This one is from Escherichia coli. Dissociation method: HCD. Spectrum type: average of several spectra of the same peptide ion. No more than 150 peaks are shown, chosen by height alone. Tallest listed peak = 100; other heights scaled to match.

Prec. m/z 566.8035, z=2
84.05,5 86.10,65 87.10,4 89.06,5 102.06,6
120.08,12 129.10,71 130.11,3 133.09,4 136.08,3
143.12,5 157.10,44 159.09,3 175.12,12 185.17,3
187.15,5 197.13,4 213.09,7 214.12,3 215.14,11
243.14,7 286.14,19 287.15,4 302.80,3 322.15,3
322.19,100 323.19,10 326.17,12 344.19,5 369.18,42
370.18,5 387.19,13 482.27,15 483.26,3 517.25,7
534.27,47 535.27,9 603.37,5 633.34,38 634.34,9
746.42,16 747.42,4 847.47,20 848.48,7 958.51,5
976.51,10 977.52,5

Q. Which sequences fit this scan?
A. [+43.0058]-IETLVPDFR
How sure: 99%

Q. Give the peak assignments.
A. 84.05 = imm. E-H2O; 86.10 = imm. L/I; 87.10 = imm. L/I isotope; 102.06 = imm. E; 120.08 = imm. F; 129.10 = a1; 130.11 = a1 isotope; 157.10 = b1; 175.12 = y1; 187.15 = internal TL-CO; 197.13 = internal VP; 213.09 = internal PD; 215.14 = internal TL; 286.14 = b2; 287.15 = b2 isotope; 322.19 = y2; 323.19 = y2 isotope; 326.17 = internal ETL-H2O; 344.19 = internal ETL; 369.18 = b3-H2O; 370.18 = b3-H2O isotope; 387.19 = b3; 482.27 = b4-H2O; 517.25 = y4-NH3; 534.27 = y4; 535.27 = y4 isotope; 633.34 = y5; 634.34 = y5 isotope; 746.42 = y6; 747.42 = y6 isotope; 847.47 = y7; 848.48 = y7 isotope; 976.51 = y8; 977.52 = y8 isotope

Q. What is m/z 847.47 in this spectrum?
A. It is y7 at m/z 847.47: the last 7 residues (TLVPDFR), charge 1+.